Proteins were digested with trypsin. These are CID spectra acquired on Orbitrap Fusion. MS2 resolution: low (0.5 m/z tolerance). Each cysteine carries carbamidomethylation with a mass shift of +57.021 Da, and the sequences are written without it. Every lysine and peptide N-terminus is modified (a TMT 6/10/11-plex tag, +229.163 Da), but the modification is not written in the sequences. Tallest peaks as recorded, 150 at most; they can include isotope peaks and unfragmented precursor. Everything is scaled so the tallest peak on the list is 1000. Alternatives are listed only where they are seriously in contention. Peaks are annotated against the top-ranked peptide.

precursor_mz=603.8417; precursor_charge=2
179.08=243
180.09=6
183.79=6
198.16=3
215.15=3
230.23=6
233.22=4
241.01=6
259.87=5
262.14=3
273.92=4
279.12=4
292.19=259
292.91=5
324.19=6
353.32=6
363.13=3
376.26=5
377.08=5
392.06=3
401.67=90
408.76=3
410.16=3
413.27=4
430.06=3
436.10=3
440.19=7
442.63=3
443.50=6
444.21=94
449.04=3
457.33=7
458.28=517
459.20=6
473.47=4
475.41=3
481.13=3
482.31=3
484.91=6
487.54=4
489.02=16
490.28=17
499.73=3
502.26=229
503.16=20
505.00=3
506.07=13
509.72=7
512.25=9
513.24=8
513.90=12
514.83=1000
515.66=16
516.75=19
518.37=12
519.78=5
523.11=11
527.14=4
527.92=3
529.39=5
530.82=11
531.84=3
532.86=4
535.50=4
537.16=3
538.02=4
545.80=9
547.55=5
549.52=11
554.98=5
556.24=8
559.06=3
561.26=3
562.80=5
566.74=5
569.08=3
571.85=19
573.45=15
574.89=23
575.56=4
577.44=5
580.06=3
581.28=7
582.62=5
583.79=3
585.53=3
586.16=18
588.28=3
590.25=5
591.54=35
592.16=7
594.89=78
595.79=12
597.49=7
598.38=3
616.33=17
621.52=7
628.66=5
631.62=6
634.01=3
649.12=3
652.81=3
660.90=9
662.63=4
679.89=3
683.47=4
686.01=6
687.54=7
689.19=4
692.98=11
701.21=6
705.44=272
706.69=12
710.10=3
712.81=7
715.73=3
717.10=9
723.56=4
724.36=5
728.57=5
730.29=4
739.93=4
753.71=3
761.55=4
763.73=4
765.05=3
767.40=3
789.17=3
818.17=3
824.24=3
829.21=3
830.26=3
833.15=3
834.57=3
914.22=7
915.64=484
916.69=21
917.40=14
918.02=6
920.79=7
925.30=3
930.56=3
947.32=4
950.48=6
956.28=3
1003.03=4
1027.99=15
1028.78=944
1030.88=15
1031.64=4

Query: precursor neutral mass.
From (m/z − 1.00728) × 2 we get 1205.669 Da.

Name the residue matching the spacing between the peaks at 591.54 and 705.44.
Delta = 113.90; match: asparagine (N) (residue mass 114.04).

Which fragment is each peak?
{"1028.78": "b7", "915.64": "b6", "705.44": "b4", "292.19": "y2", "179.08": "y1", "502.26": "y4", "594.89": "prec-H2O++", "591.54": "b3", "916.69": "b6 iso1", "503.16": "y4 iso1"}

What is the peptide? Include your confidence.
FITNPLLC [almost certain]

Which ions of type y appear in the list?
y1, y2 and y4.

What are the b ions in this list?
b3, b4, b6 and b7.